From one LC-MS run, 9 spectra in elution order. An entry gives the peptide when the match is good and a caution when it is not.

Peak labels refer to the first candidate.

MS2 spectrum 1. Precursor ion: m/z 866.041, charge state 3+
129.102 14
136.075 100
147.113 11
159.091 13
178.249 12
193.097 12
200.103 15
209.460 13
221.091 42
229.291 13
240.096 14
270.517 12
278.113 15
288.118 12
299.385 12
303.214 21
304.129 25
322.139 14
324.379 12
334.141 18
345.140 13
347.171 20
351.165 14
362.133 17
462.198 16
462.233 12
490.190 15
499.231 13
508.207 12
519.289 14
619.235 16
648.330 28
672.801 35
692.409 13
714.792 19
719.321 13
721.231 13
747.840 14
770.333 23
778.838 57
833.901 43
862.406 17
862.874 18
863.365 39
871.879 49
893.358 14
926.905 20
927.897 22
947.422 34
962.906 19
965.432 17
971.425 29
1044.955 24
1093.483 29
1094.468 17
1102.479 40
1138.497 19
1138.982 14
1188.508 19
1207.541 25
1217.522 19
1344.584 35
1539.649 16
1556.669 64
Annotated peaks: 136.075 [Imm-Y], 1556.669 [y12], 778.838 [y12^2], 871.879 [y13^2], 221.091 [b2], 1102.479 [y17^2], 863.365 [y13-NH3^2], 672.801 [y10^2], 1344.584 [y10], 947.422 [y7-H2O], 971.425 [y15^2], 1093.483 [y8], 648.330 [y5], 304.129 [b3-H2O], 1207.541 [y9], 1044.955 [y16^2], 770.333 [y12-NH3^2], 303.214 [y2], 926.905 [y14-H2O^2], 347.171 [internal-FAQ], 962.906 [y15-NH3^2], 1188.508 [y19^2], 334.141 [internal-ADF], 862.874 [y13-H2O^2], 965.432 [y7], 1539.649 [y12-NH3], 462.198 [internal-DFAQ], 490.190 [b5-H2O], 200.103 [internal-AQ], 129.102 [y1-H2O], 322.139 [b3], 519.289 [y4], 159.091 [Imm-W], 345.140 [internal-GTAD], 288.118 [internal-TAD], 508.207 [b5], 193.097 [a2], 147.113 [y1]
Likeliest peptide: YGTADFAQWPDHNQW[+15.9949]DESERK
Certainty: 75%
Not ruled out: something else 25%

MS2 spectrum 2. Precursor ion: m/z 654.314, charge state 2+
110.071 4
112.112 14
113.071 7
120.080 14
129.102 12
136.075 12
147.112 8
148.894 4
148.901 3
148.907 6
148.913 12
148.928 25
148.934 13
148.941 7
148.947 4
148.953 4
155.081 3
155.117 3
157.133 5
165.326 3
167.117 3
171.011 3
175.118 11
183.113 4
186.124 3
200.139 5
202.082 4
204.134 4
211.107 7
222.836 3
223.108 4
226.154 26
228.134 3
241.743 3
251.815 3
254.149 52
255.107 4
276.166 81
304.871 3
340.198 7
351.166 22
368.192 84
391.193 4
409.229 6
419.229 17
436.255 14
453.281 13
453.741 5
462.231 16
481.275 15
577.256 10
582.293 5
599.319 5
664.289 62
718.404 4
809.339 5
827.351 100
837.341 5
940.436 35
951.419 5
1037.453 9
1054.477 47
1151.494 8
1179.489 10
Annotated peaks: 827.351 [y7], 368.192 [b3], 276.166 [y2], 664.289 [y6], 254.149 [b2], 1054.477 [y9], 940.436 [y8], 226.154 [a2], 351.166 [b3-NH3], 462.231 [y4], 481.275 [b4], 112.112 [a1], 453.281 [a4], 136.075 [Imm-Y], 175.118 [y1], 577.256 [y5], 1037.453 [y9-NH3], 1151.494 [y10-NH3], 340.198 [a3], 200.139 [internal-NL-CO], 809.339 [y7-H2O], 391.193 [y3], 228.134 [internal-NL]
Likeliest peptide: [+26.0157]-LNNLYSDADTR
Certainty: 85%
Not ruled out: something else 15%

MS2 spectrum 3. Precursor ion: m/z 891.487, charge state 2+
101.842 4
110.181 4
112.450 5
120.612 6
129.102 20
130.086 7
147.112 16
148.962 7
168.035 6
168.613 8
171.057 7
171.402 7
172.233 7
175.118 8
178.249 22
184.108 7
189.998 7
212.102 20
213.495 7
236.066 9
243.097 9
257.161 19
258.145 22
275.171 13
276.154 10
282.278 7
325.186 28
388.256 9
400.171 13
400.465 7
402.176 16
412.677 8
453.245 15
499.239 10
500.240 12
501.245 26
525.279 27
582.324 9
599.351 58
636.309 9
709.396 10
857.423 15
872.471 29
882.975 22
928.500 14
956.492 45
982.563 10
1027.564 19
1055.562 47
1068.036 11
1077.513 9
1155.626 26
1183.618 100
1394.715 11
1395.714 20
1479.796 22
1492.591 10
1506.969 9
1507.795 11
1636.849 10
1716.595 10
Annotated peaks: 1183.618 [b10], 599.351 [y5], 1055.562 [b9], 956.492 [b8], 325.186 [internal-VQP], 525.279 [b4], 1155.626 [a10], 1479.796 [a13], 882.975 [precursor-NH3^2], 258.145 [y2-NH3], 129.102 [y1-H2O], 212.102 [internal-PN], 257.161 [y2-H2O], 1027.564 [a9], 147.112 [y1], 453.245 [internal-QPNI], 857.423 [b7], 928.500 [a8], 275.171 [y2], 1507.795 [b13], 1394.715 [b12], 982.563 [y9], 582.324 [y5-NH3], 388.256 [y3], 636.309 [b5-NH3], 184.108 [internal-PN-CO], 130.086 [y1-NH3]
Likeliest peptide: [+26.0157]-NRIDQFGVVQPNIQK
Certainty: 85%
Not ruled out: something else 15%

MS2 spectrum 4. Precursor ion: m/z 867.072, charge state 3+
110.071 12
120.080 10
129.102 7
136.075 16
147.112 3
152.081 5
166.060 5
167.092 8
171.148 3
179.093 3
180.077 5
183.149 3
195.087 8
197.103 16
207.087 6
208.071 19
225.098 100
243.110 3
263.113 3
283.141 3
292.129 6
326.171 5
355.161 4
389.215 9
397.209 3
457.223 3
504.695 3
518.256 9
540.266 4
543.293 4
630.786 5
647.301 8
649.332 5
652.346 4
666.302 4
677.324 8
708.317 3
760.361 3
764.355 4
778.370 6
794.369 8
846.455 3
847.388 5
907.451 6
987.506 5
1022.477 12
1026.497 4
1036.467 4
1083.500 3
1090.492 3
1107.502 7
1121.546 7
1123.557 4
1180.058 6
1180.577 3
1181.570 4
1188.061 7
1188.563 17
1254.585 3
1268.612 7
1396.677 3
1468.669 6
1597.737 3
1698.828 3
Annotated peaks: none made
Likeliest peptide: no confident match

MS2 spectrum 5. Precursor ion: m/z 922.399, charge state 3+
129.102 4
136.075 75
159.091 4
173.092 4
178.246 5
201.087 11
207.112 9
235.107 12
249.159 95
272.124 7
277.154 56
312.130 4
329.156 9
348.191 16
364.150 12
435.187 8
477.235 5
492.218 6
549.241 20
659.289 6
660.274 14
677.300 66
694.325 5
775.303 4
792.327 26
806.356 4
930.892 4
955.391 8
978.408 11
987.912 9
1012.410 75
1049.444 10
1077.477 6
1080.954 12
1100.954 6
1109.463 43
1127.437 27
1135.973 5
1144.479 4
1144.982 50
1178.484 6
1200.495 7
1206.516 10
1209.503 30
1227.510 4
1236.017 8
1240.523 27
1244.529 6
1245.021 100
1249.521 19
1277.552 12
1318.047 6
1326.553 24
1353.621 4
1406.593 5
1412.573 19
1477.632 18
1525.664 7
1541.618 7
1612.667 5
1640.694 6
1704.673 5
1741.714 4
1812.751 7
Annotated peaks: none made
Likeliest peptide: no reliable match

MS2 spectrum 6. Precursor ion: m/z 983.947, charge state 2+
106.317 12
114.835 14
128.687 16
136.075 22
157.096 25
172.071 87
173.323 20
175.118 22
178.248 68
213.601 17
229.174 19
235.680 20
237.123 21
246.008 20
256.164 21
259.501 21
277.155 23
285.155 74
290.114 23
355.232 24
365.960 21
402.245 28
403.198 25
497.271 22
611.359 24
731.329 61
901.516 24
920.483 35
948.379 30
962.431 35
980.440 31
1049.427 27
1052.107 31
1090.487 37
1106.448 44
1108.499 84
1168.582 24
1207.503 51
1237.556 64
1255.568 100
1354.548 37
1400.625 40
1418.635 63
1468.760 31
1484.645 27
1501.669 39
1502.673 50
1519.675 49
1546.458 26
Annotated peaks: 731.329 [y5], 1207.503 [y10], 1106.448 [y9], 1354.548 [y11], 948.379 [y7], 1049.427 [y8], 157.096 [b2], 355.232 [b4], 175.118 [y1], 256.164 [b3]
Likeliest peptide: GVVVEEFTGTGC[+57.0215]PW[+15.9949]C[+57.0215]PR
Certainty: 30%
Not ruled out: something else 70%

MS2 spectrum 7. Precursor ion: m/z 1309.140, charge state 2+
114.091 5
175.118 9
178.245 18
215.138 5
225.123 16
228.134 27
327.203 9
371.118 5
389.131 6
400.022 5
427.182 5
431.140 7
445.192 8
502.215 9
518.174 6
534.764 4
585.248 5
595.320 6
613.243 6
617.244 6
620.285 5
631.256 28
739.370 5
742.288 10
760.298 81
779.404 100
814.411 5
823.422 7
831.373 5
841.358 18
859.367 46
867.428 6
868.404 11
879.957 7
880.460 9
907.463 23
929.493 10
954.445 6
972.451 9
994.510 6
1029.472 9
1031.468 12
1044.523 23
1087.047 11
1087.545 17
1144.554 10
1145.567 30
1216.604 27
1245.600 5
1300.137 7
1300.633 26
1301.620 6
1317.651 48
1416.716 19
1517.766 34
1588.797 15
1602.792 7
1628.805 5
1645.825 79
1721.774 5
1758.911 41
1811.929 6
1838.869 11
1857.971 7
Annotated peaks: 779.404 [y7], 760.298 [b7], 1645.825 [y16], 1317.651 [y12], 859.367 [b8], 1758.911 [y17], 1517.766 [y14], 1145.567 [y10], 631.256 [b6], 1216.604 [y11], 1300.633 [b13], 1044.523 [y9], 907.463 [y8], 1416.716 [y13], 841.358 [b8-H2O], 1087.545 [y21^2 M+1], 225.123 [b2-H2O], 1588.797 [y15], 1838.869 [b18], 1087.047 [y21^2], 929.493 [y18^2], 742.288 [b7-H2O], 1144.554 [y22^2], 880.460 [y17^2 M+1], 502.215 [b5], 175.118 [y1], 1029.472 [b10], 972.451 [b9], 445.192 [b4], 1857.971 [y18], 823.422 [y16^2], 431.140 [internal-DGEE], 1300.137 [precursor-H2O^2], 879.957 [y17^2], 389.131 [internal-SDGE], 954.445 [b9-H2O], 613.243 [b6-H2O], 595.320 [y5], 814.411 [y16-H2O^2], 1628.805 [y16-NH3], 427.182 [b4-H2O], 215.138 [a2], 114.091 [a1], 831.373 [a8]
Likeliest peptide: [+42.0106]-VTSDGEEVIGATVTATHQPSGTVYR
Certainty: 85%
Not ruled out: something else 15%

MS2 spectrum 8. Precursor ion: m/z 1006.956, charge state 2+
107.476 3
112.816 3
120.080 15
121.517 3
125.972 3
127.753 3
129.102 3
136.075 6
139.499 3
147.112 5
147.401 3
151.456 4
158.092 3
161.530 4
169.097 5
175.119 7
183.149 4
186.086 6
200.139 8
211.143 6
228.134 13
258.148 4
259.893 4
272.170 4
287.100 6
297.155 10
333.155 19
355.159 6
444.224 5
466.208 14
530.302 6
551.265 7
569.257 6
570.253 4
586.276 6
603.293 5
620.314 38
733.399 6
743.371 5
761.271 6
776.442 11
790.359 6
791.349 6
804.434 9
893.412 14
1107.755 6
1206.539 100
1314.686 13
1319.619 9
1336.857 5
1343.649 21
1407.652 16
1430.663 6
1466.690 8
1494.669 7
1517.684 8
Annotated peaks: 1206.539 [y10], 120.080 [Imm-F], 466.208 [y3], 893.412 [y7], 1466.690 [y12], 175.119 [y1], 287.100 [b3], 743.371 [b7-CH4SO], 158.092 [y1-NH3]
Likeliest peptide: GNDLM[+15.9949]FIPTDAQIDQM[+31.9898]R
Certainty: 40%
Not ruled out: something else 60%

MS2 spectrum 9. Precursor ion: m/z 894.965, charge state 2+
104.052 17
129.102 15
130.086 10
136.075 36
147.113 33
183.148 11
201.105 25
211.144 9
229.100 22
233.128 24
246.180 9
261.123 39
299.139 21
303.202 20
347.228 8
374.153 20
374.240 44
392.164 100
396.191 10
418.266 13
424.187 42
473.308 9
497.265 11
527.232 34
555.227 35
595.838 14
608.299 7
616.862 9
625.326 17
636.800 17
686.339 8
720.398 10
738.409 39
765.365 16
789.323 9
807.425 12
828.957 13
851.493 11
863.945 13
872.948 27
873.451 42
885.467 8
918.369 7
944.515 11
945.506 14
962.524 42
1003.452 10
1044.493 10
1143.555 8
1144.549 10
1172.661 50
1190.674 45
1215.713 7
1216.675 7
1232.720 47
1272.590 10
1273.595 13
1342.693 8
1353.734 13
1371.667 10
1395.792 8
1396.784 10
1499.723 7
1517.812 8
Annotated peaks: 392.164 [b3], 424.187 [internal-PYY], 136.075 [Imm-Y], 555.227 [b4], 527.232 [a4], 147.113 [y1], 201.105 [a2], 229.100 [b2], 374.153 [b3-H2O], 104.052 [Imm-M], 765.365 [b6], 129.102 [y1-H2O], 1273.595 [b10 M+1], 418.266 [y4], 1371.667 [b11], 1272.590 [b10], 130.086 [y1-NH3], 246.180 [y2], 347.228 [y3], 1216.675 [y11-H2O], 918.369 [b7]
Likeliest peptide: MPYYPIELLQVATVK with an aluminium ion in place of three protons (+23.958 Da); the site is not settled
Certainty: 45%
Not ruled out: MPYYPLELLQVATVK plus an aluminium ion in place of three protons (+23.958 Da), site not determined 45%
Mass alone cannot separate the I and L versions.

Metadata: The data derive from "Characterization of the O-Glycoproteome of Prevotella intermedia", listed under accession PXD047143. Origin (species): Prevotella intermedia ATCC 25611 = DSM 20706. Digest: trypsin. Which instrument? Orbitrap Fusion Lumos.